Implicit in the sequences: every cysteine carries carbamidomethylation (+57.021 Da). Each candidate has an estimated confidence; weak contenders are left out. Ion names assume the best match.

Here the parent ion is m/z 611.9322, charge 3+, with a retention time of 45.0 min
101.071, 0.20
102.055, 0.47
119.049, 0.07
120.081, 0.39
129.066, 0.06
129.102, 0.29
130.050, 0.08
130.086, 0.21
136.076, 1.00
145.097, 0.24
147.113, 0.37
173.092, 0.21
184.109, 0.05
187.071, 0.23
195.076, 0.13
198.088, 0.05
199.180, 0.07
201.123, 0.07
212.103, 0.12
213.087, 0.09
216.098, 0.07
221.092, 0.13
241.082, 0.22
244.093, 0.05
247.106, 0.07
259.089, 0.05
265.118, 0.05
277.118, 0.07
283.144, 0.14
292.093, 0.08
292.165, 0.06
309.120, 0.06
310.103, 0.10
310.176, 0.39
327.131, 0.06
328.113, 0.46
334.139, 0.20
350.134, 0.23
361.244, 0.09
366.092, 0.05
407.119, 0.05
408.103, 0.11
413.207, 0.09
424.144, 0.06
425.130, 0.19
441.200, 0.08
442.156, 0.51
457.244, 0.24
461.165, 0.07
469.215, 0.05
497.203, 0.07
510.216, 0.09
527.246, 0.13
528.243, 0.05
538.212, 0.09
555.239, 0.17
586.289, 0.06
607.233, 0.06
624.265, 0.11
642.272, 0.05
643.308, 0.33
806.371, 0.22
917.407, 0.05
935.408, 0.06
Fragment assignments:
y1 +K 147.11
y2 +Y 310.18
y3 +F 457.24
y4 +E 586.29
y5 +G 643.31
y6 +Y 806.37
y7 +E 935.41
b2 +NP 212.10
b3 +D 327.13
b4 +D 442.16
b5 +I 555.24
b6 +S 642.27
y1-H2O 129.10
y1-NH3 130.09
y2-H2O 292.17
y7-H2O 917.41
b2-NH3 195.08
b3-H2O 309.12
b3-NH3 310.10
b4-H2O 424.14
b4-NH3 425.13
b5-NH3 538.21
b6-H2O 624.27
a2 184.11
a5 527.25
internal GE 187.07
internal SQ-H2O 198.09
internal IS 201.12
internal PD 213.09
internal SQ 216.10
internal YG 221.09
internal EF 277.12
internal PDD 328.11
internal GEF 334.14
internal EYG 350.13
internal PDDI 441.20
internal YGEF 497.20
imm Q 101.07
imm E 102.06
imm F 120.08
imm Y 136.08
Matches:
1. NPDDISQEEYGEFYK: 99%
Molecular formula: C81H112N18O31
Theoretical neutral mass: 1832.7741 Da
Error: +0.4 ppm
Share of listed intensity explained: 79%
Bond coverage: 12 of 14
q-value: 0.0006
Protein match: Heat shock protein 83 (Hsp83, P02828)
Species: Drosophila melanogaster
Precursor neutral mass: 1832.775 Da
Order not shown by the fragments: N1-P2, Q7-E8

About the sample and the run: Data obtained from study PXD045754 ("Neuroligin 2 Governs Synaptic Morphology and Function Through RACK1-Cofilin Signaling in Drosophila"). The sample is from Drosophila melanogaster. Recorded for this sample: extract: affinity pull-down. Proteins were proteolysed with trypsin. How were the spectra acquired? On Q Exactive, using HCD.